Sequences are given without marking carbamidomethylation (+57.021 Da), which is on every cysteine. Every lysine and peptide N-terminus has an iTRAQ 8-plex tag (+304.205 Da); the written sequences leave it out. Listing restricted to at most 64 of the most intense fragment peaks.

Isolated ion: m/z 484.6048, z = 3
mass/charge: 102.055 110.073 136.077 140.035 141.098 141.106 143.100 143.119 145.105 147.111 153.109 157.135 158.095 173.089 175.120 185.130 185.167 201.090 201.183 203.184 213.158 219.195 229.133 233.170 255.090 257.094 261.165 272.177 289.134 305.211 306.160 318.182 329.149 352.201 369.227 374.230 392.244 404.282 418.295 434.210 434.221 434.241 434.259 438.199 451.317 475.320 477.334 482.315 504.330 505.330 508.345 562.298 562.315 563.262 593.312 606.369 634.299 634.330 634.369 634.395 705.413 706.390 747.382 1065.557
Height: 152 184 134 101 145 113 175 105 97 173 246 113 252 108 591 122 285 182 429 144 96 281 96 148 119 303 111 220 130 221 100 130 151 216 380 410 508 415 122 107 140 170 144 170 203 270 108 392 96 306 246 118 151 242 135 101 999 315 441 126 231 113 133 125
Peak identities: 175.120 (y1) | 306.160 (y2) | 434.221 (y3) | 563.262 (y4) | 634.299 (y5) | 747.382 (y6) | 392.244 (b1) | 505.330 (b2) | 634.369 (b3) | 705.413 (b4) | 158.095 (y1-NH3) | 289.134 (y2-NH3) | 477.334 (a2) | 606.369 (a3) | 102.055 (Imm-E) | 305.211 (intact tag)
Possible identities:
- SLEAIAEQMR | 90%
Modifications: only the fixed ones
Calculated mass: 1450.7757 Da
Error: +11.6 ppm
Bonds covered: 9 of 9
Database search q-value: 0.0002
Organism: Felis catus
Neutral mass: 1450.793 Da

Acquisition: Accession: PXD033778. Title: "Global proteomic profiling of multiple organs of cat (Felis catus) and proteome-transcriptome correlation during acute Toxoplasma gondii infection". Species of origin: Felis catus. Sample conditions: time: 7 days post-infection. The sample was digested using trypsin. The instrument in this experiment was TripleTOF 5600.